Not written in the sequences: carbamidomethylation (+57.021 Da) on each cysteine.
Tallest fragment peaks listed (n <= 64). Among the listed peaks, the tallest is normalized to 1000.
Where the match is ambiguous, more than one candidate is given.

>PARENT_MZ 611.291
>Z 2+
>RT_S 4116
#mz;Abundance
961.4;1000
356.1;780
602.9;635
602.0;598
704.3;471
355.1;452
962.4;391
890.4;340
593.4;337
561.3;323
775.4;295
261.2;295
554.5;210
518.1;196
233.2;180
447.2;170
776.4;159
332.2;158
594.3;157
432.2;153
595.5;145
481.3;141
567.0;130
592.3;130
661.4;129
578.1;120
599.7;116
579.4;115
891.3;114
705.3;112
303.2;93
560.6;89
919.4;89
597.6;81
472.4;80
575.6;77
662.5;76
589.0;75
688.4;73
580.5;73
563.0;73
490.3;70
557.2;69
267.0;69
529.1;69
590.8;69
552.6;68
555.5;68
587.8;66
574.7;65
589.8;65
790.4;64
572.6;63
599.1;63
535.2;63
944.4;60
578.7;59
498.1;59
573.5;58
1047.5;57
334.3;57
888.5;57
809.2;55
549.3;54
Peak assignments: y2 = 303.2, y3 = 432.2, y4 = 561.3, y5 = 704.3, y6 = 775.4, y7 = 890.4, y8 = 961.4, y8^2 = 481.3, b2 = 261.2, b3 = 332.2, b4 = 447.2, b6 = 661.4, b7 = 790.4, b8 = 919.4, b9 = 1047.5, y8-NH3 = 944.4, a2 = 233.2, a5 = 490.3, precursor-H2O^2 = 602.0, y5 13C = 705.3, y6 13C = 776.4, y7 13C = 891.3, y8 13C = 962.4
Proposed peptides:
* LFADAE[Methyl]EEQR - probable
* LFADAEE[Methyl]EQR - outside chance
Modifications: methylation on E6
Molecular formula: C52H80N14O20
Monoisotopic mass: 1220.5673 Da
Organism: Mus musculus
Order not shown by the fragments: L1-F2

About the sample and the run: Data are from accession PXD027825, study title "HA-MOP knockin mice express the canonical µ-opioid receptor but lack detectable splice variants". Biological source: Mus musculus. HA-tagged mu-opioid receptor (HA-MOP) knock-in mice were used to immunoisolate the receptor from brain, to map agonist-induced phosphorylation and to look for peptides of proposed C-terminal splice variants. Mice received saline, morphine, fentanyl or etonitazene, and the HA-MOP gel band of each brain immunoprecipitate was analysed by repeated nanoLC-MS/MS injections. Proteins were proteolysed with trypsin. The measurements used LTQ Orbitrap Velos as the mass spectrometer and CID for fragmentation. Fragment m/z values are accurate only to about 0.5.